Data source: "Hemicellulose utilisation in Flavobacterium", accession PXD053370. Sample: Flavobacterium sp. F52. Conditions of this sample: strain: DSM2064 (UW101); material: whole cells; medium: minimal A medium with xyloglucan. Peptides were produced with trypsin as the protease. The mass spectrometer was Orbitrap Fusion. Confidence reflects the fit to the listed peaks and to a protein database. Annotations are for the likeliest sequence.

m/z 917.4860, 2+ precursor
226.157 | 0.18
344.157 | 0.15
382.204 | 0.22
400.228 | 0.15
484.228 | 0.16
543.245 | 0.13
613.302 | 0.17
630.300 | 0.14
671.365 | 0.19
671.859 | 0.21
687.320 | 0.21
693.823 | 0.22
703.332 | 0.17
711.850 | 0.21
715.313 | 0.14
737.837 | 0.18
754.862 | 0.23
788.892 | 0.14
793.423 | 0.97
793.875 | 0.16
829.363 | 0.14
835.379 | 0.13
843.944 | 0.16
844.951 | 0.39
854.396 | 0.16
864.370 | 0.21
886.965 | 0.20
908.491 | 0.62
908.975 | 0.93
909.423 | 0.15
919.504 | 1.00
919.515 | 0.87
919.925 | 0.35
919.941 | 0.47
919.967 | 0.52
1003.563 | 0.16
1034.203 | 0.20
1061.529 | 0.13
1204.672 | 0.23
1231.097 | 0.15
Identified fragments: y12 = 1204.672; y13^2 +H = 671.365; y15^2 +PF = 793.423; y16^2 +T = 843.944; b5 = 630.300; b6 +G = 687.320; b10 = 1061.529; precursor-NH3^2 = 908.975; int NTQ = 344.157
Top candidate: FTPFHGGFGLLNTQGIK (prob. 0.90)
Chemical formula: C87H128N22O22
Calculated monoisotopic mass: 1832.9574 Da
Error: +0.1 ppm
Precursor neutral mass: 1832.957 Da
Order taken from the database: P3-F4, G7-L10, L11-K17